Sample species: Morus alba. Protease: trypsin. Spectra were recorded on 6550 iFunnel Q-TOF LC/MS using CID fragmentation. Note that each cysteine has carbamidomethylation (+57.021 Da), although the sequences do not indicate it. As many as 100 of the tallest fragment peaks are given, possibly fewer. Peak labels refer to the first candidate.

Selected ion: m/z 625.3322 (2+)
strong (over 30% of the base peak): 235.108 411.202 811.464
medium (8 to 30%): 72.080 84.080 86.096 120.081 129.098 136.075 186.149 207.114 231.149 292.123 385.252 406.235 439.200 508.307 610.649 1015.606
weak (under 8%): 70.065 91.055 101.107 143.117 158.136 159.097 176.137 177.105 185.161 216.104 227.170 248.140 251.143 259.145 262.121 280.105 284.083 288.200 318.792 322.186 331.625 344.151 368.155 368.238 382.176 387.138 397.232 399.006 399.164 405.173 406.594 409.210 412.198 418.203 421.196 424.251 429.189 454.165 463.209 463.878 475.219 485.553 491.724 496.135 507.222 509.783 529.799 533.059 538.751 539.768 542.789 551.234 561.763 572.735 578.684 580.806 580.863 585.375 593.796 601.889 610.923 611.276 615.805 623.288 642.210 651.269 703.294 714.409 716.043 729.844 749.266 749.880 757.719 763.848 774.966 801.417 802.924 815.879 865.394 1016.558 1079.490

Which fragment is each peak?
imm(P) 70.07; imm(V) 72.08; imm(L/I) 86.10; imm(F) 120.08; imm(Y) 136.08; a2 207.11; b2 235.11; y2 288.20; y3 385.25; y7-H2O^2 397.23; y7^2 406.24; a4 411.20; b4 439.20; int FPET 475.22; y5 585.38; y6 714.41; y7 811.46; b8 865.39

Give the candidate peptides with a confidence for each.
YAGFPETVPIR
Match probability: 0.98

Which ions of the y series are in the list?
y2, y3, y5, y6 and y7.

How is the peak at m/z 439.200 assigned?
m/z 439.200 is due to b4, that is, the first 4 residues (YAGF), charge 1+.